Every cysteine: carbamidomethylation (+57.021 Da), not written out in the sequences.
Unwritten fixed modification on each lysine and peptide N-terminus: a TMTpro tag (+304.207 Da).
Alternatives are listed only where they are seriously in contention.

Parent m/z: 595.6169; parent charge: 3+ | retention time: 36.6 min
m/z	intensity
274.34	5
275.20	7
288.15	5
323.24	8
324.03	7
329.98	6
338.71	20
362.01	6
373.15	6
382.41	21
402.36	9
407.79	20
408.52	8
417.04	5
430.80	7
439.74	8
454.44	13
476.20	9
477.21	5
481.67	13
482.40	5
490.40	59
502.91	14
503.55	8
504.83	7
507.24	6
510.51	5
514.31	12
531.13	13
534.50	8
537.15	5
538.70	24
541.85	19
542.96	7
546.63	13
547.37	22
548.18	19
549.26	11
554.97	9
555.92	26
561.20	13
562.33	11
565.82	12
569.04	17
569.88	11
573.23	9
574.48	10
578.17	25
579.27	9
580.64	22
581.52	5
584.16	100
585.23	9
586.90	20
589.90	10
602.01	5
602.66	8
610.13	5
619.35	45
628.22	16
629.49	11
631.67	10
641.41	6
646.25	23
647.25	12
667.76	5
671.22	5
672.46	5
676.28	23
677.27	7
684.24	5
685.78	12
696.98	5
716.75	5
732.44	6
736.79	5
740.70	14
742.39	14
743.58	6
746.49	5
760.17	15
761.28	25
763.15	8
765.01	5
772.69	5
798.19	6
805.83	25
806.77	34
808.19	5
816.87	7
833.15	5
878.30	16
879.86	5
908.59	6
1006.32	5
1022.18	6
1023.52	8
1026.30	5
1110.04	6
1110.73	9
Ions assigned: {"y2": 288.15, "y3": 402.36, "y4": 531.13, "y5": 646.25, "y6": 760.17, "y7++": 454.44, "b2": 476.20, "b3": 547.37, "b4": 676.28, "b6": 878.30, "b6++": 439.74, "b12++": 805.83, "y5-H2O or b9++": 628.22, "y5 isotope": 647.25, "b4 isotope": 677.27}
Peptide matches:
#1 GNAESS(+27.99)FNDENLR | highly likely
#2 GNAES(+27.99)SFNDENLR | less likely
The peaks do not settle the modification site.
Molecular formula: C67[13C]7H114N20[15N]2O29; Explained intensity: 18%; Protein match: Cytochrome P450 2D10 (Cyp2d10, P24456); Residues: 287-299; Species: Mus musculus; Measured neutral mass: 1783.829 Da; Order taken from the database: G1-N2, S5-S6

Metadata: The biological material was derived from Mus musculus. Proteins were digested with trypsin. Recorded with CID fragmentation (instrument: Orbitrap Eclipse). Expect fragment mass errors of up to 0.5 m/z.